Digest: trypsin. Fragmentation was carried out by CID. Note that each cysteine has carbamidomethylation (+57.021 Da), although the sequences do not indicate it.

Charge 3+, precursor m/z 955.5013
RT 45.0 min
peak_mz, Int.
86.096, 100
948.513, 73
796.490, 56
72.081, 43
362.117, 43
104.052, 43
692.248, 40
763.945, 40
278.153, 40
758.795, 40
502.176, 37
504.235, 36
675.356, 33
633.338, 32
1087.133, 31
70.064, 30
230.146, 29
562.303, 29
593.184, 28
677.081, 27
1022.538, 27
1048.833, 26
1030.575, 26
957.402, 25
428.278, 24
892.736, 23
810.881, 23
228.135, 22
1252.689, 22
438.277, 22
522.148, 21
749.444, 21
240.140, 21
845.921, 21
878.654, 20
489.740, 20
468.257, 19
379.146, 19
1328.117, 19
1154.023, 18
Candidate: (+27.99)-MMACAVIFETRPALALITTIANVAMK
P(correct): 40%
Lower-ranked matches: anything else (confidence 60%)
Neutral mass: 2863.482 Da
Peak annotations:
- 70.064: imm. P
- 72.081: imm. V
- 86.096: imm. L/I
- 104.052: imm. M
- 278.153: y2
- 362.117: b3
- 438.277: internal RPAL
- 522.148: b4
- 562.303: y5
- 593.184: b5
- 633.338: y6
- 692.248: b6
- 763.945: y15++
- 845.921: b15++
- 948.513: y9
- 1030.575: y19++
- 1087.133: y20++